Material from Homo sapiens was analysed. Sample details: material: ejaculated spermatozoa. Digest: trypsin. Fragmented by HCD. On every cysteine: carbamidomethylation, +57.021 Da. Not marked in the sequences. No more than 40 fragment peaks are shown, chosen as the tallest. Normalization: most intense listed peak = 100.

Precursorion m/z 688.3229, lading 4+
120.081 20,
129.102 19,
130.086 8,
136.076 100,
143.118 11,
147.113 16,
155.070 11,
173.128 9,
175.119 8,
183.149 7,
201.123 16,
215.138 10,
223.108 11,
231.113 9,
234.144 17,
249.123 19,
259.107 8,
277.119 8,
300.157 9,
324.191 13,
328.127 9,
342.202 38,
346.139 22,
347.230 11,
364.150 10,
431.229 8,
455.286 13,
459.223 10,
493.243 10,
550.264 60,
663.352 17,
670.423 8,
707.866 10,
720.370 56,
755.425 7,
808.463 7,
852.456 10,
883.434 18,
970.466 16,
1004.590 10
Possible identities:
- EFSLPPCVDEKDVTYSYGLGSCVK | 0.90
Chemical formula: C121H184N28O41S2; Error: +0.4 ppm; Intensity explained: 65%; Protein: Outer dense fiber protein 1 (ODF1, Q14990); Protein's organism: Homo sapiens; Precursor neutral mass: 2749.262 Da
Annotation: 147.113 (y1), 493.243 (y4), 550.264 (y5), 663.352 (y6), 720.370 (y7), 883.434 (y8), 970.466 (y9), 277.119 (b2), 364.150 (b3), 129.102 (y1-H2O), 130.086 (y1-NH3), 259.107 (b2-H2O), 346.139 (b3-H2O), 459.223 (b4-H2O), 249.123 (a2), 173.128 (internal-SL-CO), 201.123 (internal-SL), 120.081 (F immonium), 136.076 (Y immonium)